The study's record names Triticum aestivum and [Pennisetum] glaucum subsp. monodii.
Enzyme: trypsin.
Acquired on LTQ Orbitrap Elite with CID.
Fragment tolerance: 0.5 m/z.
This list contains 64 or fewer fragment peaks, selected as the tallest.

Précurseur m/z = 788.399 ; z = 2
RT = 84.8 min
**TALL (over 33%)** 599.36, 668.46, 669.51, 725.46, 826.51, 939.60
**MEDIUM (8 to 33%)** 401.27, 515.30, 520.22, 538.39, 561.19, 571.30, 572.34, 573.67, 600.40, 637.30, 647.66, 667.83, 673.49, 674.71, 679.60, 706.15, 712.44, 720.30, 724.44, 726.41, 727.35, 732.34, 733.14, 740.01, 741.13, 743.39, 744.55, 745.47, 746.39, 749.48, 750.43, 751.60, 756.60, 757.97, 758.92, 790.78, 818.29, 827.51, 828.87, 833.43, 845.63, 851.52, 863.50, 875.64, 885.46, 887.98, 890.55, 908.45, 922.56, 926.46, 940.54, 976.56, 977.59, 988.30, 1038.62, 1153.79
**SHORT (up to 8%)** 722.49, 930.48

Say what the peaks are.
y5 at 571.30; y6 at 668.46; y7 at 725.46; y8 at 826.51; y9 at 939.60; y10 at 1038.62; y11 at 1153.79; b5 at 538.39; b6 at 637.30; b7 at 750.43; b8 at 851.52; b9 at 908.45; y9-NH3 at 922.56; b5-H2O at 520.22; b8-H2O at 833.43; b9-H2O at 890.55; a7 at 722.49; y6 isotope at 669.51; y7 isotope at 726.41; y8 isotope at 827.51; y9 isotope at 940.54

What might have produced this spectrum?
MGYADVLTGPPGEIR
Confidence: 99%
Close rivals: nothing close

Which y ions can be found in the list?
y5, y6, y7, y8, y9, y10 and y11.